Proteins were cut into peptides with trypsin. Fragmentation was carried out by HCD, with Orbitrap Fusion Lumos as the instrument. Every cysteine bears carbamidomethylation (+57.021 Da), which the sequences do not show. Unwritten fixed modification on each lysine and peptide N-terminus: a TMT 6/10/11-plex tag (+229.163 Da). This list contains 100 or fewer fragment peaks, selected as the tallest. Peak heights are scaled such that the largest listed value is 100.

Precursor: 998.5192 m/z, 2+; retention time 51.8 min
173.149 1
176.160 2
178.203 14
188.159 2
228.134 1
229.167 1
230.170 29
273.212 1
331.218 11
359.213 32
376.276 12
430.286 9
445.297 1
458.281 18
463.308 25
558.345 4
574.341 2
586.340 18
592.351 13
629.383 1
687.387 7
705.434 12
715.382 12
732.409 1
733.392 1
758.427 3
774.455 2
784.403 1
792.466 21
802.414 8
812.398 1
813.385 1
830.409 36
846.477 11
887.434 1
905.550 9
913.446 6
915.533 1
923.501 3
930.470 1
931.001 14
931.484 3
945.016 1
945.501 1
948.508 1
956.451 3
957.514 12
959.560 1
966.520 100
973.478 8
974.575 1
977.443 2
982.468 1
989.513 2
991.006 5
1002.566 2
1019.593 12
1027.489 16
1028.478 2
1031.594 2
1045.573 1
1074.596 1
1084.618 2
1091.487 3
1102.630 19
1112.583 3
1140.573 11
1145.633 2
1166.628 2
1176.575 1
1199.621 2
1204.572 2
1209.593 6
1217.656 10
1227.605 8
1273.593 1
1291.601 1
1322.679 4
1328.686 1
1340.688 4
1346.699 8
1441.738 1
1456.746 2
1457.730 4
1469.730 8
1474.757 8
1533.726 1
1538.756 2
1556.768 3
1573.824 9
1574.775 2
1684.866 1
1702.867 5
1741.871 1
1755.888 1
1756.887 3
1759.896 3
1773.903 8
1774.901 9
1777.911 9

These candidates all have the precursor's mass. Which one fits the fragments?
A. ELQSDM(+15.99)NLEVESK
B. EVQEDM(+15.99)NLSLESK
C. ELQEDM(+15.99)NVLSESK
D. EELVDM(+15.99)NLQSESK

B = EVQEDM(+15.99)NLSLESK.

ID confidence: 0.99
Peak assignments:
230.170 → whole tag
331.218 → a1
359.213 → b1
376.276 → y1
430.286 → a2
445.297 → y2-H2O
458.281 → b2
463.308 → y2
558.345 → a3
574.341 → y3-H2O
586.340 → b3
592.351 → y3
687.387 → a4
705.434 → y4
715.382 → b4
774.455 → y5-H2O
792.466 → y5
802.414 → a5
812.398 → b5-H2O
813.385 → b5-NH3
830.409 → b5
905.550 → y6
913.446 → b6-CH4SO
966.520 → prec-CH4SO++
977.443 → b6
989.513 → prec-H2O++
1002.566 → y7-NH3
1019.593 → y7
1027.489 → b7-CH4SO
1091.487 → b7
1102.630 → y8-CH4SO
1140.573 → b8-CH4SO
1166.628 → y8
1176.575 → a8
1204.572 → b8
1217.656 → y9-CH4SO
1227.605 → b9-CH4SO
1273.593 → b9-H2O
1291.601 → b9
1340.688 → b10-CH4SO
1346.699 → y10-CH4SO
1469.730 → b11-CH4SO
1474.757 → y11-CH4SO
1533.726 → b11
1538.756 → y11
1556.768 → b12-CH4SO
1573.824 → y12-CH4SO